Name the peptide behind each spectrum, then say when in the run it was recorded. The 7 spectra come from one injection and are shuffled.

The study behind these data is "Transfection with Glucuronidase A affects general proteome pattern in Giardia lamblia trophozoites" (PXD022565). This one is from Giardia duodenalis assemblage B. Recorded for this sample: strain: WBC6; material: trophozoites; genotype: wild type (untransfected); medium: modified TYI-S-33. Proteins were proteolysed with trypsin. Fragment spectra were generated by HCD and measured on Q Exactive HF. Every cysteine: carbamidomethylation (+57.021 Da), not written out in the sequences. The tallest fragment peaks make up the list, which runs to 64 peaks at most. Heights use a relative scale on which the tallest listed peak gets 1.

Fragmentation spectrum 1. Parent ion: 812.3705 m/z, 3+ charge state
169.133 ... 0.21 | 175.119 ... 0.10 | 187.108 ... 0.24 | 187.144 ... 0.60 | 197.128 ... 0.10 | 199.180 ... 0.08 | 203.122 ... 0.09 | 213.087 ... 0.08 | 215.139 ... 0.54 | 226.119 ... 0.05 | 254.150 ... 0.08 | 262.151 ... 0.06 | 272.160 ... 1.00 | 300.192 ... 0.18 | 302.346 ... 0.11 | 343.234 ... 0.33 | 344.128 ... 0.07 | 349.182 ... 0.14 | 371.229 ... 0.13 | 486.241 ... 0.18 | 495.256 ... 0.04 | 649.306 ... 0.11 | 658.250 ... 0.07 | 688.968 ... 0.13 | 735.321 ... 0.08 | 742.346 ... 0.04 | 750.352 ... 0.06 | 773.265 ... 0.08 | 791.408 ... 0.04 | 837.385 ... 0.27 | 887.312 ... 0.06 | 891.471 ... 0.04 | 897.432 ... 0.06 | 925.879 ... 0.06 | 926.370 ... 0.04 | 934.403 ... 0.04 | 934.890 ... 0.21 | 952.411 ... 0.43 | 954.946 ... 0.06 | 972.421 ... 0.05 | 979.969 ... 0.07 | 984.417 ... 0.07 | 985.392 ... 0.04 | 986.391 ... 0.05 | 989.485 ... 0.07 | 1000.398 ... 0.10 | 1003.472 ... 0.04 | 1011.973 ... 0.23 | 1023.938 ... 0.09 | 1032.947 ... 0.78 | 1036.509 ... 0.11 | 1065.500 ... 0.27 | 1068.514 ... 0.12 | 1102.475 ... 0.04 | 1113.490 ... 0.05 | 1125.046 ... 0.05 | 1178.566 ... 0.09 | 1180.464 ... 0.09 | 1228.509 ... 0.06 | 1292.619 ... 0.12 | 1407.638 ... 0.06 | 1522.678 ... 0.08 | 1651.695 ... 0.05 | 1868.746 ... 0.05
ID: TLGVPVGCEDDNLIDSTYHSSR (prob. 0.90)
Ions assigned: y1 = 175.12; y2 = 262.15; y3 = 349.18; y4 = 486.24; y5 = 649.31; y6 = 750.35; y7 = 837.39; y8 = 952.41; y9 = 1065.50; y11 = 1292.62; y12 = 1407.64; y13 = 1522.68; y16²⁺ = 934.89; y17²⁺ = 984.42; y18²⁺ = 1032.95; b2 = 215.14; b3 = 272.16; b4 = 371.23; y8-H2O = 934.40; y16-H2O²⁺ = 925.88; y16-NH3²⁺ = 926.37; y18-H2O²⁺ = 1023.94; y20-NH3²⁺ = 1102.48; b2-H2O = 197.13; b3-H2O = 254.15; a2 = 187.14; a4 = 343.23; internal-PVGCED = 658.25
Elution time: 38.6 minutes

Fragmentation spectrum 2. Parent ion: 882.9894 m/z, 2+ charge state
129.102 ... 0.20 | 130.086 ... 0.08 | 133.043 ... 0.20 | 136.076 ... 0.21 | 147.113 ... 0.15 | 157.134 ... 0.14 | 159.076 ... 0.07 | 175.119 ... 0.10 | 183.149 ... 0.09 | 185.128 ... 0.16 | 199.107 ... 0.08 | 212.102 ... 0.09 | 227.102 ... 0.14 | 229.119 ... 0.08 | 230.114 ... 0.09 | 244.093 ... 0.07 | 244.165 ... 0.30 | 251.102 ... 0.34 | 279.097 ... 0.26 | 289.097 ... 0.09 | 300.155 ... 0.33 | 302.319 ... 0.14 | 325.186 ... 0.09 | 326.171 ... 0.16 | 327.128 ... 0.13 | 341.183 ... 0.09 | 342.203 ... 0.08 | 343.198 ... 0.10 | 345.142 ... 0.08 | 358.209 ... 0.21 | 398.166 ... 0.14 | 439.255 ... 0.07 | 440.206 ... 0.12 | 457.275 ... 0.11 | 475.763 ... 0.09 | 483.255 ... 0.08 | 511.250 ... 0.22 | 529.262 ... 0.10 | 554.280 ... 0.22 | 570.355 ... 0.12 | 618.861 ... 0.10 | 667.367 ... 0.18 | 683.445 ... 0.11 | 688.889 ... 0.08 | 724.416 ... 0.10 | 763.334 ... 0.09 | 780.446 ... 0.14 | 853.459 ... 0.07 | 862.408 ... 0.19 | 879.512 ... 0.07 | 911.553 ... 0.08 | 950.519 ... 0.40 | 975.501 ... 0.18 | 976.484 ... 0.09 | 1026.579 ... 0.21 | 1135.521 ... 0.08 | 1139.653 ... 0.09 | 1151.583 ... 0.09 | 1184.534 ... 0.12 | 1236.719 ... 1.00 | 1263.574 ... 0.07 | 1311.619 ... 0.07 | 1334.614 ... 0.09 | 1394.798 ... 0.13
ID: LADAGTPIDLDIIVNPK (prob. 0.99)
Ions assigned: y1 = 147.11; y2 = 244.17; y3 = 358.21; y4 = 457.28; y5 = 570.36; y6 = 683.45; y8 = 911.55; y9 = 1026.58; y10 = 1139.65; y11 = 1236.72; y11²⁺ = 618.86; y13 = 1394.80; b2 = 185.13; b3 = 300.16; b6 = 529.26; y1-H2O = 129.10; y1-NH3 = 130.09; y3-NH3 = 341.18; y13-H2O²⁺ = 688.89; y14-H2O²⁺ = 724.42; b6-H2O = 511.25; a2 = 157.13; internal-GT = 159.08; internal-TP = 199.11; internal-NP = 212.10; internal-ID = 229.12; internal-AGT = 230.11; internal-DAG = 244.09; internal-PID = 326.17; internal-IDL = 342.20; internal-DAGT = 345.14; internal-PIDL = 439.26; internal-PIDLD = 554.28; internal-PIDLDI = 667.37
Elution time: 49.3 minutes

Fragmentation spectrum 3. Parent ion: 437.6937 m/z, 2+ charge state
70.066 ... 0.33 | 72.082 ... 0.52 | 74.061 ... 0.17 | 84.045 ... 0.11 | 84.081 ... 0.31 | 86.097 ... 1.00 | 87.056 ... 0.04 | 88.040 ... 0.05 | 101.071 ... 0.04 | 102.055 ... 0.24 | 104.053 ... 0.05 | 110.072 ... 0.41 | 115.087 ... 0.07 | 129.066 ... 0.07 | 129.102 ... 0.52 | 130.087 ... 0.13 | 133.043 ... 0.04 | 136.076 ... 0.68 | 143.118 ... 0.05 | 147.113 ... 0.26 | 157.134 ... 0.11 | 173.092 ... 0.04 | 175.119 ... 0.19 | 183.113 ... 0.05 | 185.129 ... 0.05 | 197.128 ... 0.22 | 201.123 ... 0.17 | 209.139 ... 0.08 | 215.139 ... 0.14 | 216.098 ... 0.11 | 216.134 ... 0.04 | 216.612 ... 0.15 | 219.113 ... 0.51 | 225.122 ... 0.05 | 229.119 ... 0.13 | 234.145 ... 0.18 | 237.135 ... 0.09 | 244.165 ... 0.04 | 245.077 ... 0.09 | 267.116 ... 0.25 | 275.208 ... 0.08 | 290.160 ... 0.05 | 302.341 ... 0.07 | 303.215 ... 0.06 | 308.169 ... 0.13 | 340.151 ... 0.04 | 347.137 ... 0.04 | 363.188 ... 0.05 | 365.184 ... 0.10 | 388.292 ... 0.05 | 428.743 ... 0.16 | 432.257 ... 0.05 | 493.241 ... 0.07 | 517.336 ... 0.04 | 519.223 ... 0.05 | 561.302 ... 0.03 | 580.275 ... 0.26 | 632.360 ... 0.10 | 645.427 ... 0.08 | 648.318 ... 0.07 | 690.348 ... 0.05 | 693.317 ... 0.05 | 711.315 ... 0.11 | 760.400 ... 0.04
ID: YMSQMSK (prob. 0.99)
Ions assigned: y1 = 147.11; y2 = 234.15; y3 = 365.18; y4 = 493.24; y5 = 580.28; y6 = 711.32; y1-H2O = 129.10; y1-NH3 = 130.09; y2-H2O = 216.13; a2 = 267.12; internal-MSQ = 347.14; immonium Q-NH3 = 84.05; immonium K-NH3 = 84.08; immonium Q = 101.07; immonium M = 104.05; immonium Y = 136.08
Elution time: 14.2 minutes

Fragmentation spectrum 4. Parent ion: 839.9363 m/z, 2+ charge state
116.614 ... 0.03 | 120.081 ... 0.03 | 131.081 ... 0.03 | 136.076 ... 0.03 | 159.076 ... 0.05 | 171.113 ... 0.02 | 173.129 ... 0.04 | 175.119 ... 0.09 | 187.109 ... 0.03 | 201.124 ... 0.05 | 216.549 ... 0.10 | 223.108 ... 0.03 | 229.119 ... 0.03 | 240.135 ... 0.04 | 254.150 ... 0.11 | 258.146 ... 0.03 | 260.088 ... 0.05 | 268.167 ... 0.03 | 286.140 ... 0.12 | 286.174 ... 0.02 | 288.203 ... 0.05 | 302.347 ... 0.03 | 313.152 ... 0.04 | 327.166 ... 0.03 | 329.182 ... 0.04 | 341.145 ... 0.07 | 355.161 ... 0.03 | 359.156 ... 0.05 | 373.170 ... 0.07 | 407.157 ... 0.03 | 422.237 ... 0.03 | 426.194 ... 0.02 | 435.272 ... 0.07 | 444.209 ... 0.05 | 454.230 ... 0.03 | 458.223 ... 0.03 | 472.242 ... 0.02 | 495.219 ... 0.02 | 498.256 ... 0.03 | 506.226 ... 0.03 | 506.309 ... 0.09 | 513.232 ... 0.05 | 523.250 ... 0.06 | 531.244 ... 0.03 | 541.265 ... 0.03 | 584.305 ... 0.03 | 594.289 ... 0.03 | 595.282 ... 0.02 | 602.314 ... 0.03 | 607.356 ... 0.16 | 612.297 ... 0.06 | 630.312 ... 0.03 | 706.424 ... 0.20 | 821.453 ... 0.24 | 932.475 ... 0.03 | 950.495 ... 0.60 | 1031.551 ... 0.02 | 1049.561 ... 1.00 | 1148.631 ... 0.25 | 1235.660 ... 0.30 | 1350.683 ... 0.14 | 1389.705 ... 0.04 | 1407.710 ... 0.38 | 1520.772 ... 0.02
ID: ASIGDSVVEDVTAFLR (prob. 0.99)
Ions assigned: y1 = 175.12; y2 = 288.20; y3 = 435.27; y4 = 506.31; y5 = 607.36; y6 = 706.42; y7 = 821.45; y8 = 950.50; y9 = 1049.56; y10 = 1148.63; y11 = 1235.66; y12 = 1350.68; y13 = 1407.71; b2 = 159.08; b4 = 329.18; b5 = 444.21; b6 = 531.24; b7 = 630.31; y8-H2O = 932.48; y9-H2O = 1031.55; y13-H2O = 1389.71; b3-H2O = 254.15; b5-H2O = 426.19; b6-H2O = 513.23; b7-H2O = 612.30; a2 = 131.08; a7 = 602.31; internal-IG = 171.11; internal-SI-CO = 173.13; internal-SV = 187.11; internal-SI = 201.12; internal-VE = 229.12; internal-SIG-H2O = 240.14; internal-SIG = 258.15; internal-GDS = 260.09; internal-SVV-H2O = 268.17; internal-IGD = 286.14; internal-SVV = 286.17; internal-GDSV = 359.16; internal-SIGD = 373.17; immonium F = 120.08
Elution time: 62.8 minutes

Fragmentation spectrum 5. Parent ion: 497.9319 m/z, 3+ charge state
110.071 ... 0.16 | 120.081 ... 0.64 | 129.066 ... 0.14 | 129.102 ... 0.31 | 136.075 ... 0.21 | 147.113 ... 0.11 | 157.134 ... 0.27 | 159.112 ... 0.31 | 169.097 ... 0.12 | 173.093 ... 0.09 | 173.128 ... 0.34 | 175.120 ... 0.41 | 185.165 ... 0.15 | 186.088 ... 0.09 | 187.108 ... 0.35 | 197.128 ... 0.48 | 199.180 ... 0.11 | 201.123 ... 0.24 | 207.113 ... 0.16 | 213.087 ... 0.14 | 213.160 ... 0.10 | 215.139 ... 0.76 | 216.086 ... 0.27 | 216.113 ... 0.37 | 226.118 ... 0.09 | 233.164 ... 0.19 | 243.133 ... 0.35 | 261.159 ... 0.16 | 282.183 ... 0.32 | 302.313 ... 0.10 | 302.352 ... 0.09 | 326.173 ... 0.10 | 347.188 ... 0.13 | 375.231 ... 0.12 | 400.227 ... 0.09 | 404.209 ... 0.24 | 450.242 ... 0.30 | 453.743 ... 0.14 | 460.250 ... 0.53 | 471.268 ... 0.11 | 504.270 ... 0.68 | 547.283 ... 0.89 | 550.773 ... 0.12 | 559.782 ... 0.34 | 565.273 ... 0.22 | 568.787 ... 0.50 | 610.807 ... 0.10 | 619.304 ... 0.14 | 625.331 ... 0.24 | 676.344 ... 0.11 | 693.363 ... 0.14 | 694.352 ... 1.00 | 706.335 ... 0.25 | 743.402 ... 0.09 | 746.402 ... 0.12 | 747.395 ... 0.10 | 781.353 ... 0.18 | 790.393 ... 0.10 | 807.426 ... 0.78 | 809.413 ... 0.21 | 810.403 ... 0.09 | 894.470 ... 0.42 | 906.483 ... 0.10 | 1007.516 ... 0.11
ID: EIIETVNKDFQR (prob. 0.99)
Ions assigned: y1 = 175.12; y3 = 450.24; y4 = 565.27; y5 = 693.36; y5²⁺ = 347.19; y6 = 807.43; y6²⁺ = 404.21; y7 = 906.48; y7²⁺ = 453.74; y8 = 1007.52; y8²⁺ = 504.27; y9²⁺ = 568.79; y10²⁺ = 625.33; b2 = 243.13; y5-NH3 = 676.34; y6-NH3 = 790.39; y9-H2O²⁺ = 559.78; a2 = 215.14; immonium F = 120.08
Elution time: 30.0 minutes

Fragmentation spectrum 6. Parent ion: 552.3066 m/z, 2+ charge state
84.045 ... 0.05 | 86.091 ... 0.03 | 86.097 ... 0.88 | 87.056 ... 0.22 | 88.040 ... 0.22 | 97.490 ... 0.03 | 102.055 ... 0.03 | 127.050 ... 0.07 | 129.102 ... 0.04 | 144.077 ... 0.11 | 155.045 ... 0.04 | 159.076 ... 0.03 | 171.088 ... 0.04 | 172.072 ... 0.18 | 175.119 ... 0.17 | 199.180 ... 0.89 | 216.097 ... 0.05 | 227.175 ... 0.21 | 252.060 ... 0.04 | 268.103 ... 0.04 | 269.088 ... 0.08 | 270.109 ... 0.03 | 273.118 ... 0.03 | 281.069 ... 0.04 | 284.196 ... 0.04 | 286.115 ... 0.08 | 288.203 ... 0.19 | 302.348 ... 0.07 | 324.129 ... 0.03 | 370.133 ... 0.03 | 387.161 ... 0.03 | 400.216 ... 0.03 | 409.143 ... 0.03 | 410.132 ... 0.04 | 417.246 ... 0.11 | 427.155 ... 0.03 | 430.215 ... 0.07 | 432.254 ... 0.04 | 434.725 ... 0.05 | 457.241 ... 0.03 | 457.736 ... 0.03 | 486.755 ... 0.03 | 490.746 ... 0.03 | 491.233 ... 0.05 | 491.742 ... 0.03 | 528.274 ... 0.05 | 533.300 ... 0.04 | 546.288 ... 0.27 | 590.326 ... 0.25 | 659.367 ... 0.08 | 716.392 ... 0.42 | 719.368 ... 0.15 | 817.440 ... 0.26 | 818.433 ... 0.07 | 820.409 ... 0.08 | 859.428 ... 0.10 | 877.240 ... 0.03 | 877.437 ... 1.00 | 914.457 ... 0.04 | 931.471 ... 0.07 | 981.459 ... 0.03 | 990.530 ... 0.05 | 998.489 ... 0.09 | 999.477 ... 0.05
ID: LIGTEGTSGIR (prob. 0.99)
Ions assigned: y1 = 175.12; y2 = 288.20; y4 = 432.25; y5 = 533.30; y6 = 590.33; y7 = 719.37; y8 = 820.41; y9 = 877.44; y10 = 990.53; b2 = 227.18; b3 = 284.20; y9-H2O = 859.43; y9-H2O²⁺ = 430.22; y10-H2O²⁺ = 486.76; a2 = 199.18; internal-GT = 159.08; immonium E-H2O = 84.05; immonium L/I = 86.10; immonium E = 102.06
Probable second peptide in the scan: NGNTGLEELR (2+, m/z 551.78): b2 = 172.07; b3 = 286.12; b4 = 387.16; y3 = 417.25; y4 = 546.29; y6 = 716.39; y7 = 817.44
Elution time: 22.9 minutes

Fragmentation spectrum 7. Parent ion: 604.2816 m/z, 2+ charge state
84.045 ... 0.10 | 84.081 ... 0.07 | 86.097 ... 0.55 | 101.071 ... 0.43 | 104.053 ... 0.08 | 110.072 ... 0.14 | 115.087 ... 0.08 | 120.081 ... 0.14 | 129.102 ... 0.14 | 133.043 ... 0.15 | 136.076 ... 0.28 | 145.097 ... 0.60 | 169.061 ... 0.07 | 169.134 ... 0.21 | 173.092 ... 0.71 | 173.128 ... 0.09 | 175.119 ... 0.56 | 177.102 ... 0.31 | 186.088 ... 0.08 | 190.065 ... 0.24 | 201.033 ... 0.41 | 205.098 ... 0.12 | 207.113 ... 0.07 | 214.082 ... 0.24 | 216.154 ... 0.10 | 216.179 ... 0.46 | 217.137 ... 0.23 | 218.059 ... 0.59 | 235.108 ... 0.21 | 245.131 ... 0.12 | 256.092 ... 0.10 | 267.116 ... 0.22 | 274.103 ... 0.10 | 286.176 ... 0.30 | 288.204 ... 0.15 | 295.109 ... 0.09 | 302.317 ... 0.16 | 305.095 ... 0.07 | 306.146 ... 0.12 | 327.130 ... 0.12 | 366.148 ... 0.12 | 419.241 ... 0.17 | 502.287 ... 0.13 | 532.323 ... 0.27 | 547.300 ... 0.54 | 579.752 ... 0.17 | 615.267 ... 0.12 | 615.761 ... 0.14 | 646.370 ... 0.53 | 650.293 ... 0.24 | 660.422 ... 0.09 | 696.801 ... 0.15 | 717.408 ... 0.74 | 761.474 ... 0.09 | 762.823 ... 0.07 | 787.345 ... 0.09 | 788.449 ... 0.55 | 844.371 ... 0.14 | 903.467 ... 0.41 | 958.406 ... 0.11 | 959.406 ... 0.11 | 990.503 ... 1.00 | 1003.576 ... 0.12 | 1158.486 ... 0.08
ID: GCSDAAVQMIR (prob. 0.99)
Ions assigned: y1 = 175.12; y2 = 288.20; y3 = 419.24; y4 = 547.30; y5 = 646.37; y6 = 717.41; y7 = 788.45; y8 = 903.47; y9 = 990.50; b2 = 218.06; b3 = 305.10; a2 = 190.07; internal-MI-CO = 217.14; internal-MI = 245.13; internal-SDA-H2O = 256.09; internal-SDA = 274.10; immonium Q-NH3 = 84.05; immonium L/I = 86.10; immonium Q = 101.07; immonium M = 104.05; immonium C(cam) = 133.04
Elution time: 25.8 minutes